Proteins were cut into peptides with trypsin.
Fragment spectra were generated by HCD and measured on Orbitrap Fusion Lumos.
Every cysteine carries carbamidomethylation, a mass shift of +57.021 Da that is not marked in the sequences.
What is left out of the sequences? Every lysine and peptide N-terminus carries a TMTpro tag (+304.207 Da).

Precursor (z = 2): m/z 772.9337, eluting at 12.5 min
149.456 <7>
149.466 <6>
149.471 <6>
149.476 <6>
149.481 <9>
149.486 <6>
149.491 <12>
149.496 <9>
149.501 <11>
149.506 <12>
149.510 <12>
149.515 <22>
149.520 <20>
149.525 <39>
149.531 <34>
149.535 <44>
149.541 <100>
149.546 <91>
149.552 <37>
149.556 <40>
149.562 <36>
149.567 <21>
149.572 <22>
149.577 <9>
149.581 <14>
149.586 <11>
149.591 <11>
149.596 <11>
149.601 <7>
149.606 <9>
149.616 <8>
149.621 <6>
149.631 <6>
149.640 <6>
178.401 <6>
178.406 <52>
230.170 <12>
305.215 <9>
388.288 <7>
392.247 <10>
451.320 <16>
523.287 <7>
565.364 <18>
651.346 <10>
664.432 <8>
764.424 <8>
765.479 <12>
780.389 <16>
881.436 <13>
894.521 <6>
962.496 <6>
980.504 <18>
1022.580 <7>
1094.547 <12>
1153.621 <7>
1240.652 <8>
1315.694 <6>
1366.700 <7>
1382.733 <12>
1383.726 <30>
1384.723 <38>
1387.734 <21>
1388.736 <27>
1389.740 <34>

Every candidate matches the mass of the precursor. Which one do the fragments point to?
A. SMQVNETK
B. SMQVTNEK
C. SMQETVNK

It is C, SMQETVNK. Matches (b and y ions) = 8 for A, 8 for B and 14 for C.

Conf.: firm, 99%
Explained peaks:
tag ion	305.215
b1	392.247
y1	451.320
b2	523.287
y2	565.364
b3	651.346
y3	664.432
precursor-NH3(2+)	764.424
y4	765.479
b4	780.389
b5	881.436
y5	894.521
b6-H2O	962.496
b6	980.504
y6	1022.580
b7	1094.547
y7	1153.621